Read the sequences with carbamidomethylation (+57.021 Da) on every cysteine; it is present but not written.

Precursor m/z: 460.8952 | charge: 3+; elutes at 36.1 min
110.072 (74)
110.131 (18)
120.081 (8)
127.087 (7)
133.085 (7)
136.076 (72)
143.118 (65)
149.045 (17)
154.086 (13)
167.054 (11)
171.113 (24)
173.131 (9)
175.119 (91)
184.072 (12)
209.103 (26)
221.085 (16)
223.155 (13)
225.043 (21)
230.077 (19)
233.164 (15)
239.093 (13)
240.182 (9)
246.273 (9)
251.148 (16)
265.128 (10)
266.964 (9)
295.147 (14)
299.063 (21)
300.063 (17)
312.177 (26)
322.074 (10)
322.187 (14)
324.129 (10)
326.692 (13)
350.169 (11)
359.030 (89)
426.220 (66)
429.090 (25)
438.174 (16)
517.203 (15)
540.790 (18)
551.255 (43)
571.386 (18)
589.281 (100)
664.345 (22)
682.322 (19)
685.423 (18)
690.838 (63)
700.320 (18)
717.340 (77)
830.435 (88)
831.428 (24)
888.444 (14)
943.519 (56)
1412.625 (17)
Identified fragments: 175.12 -> y1+; 312.18 -> y2+; 426.22 -> y3+; 589.28 -> y4+; 295.15 -> y4++; 717.34 -> y5+; 830.44 -> y6+; 943.52 -> y7+; 540.79 -> y8++; 230.08 -> b2+; 438.17 -> b4+; 551.26 -> b5+; 664.35 -> b6+; 700.32 -> y5-NH3+; 209.10 -> int AH; 223.16 -> int HL-CO; 251.15 -> int HL; 322.19 -> int AHL; 324.13 -> int DAH; 110.07 -> H immonium; 136.08 -> Y immonium
Call: NDAHLLQYNHR [99%]
Mods: none
Calculated monoisotopic mass: 1379.6694 Da
Precursor mass error: -4.1 ppm
Intensity explained: 57%
Protein's organism: Homo sapiens
Observed mass: 1379.664 Da

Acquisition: Taxonomy: Homo sapiens. Precursors were fragmented using HCD.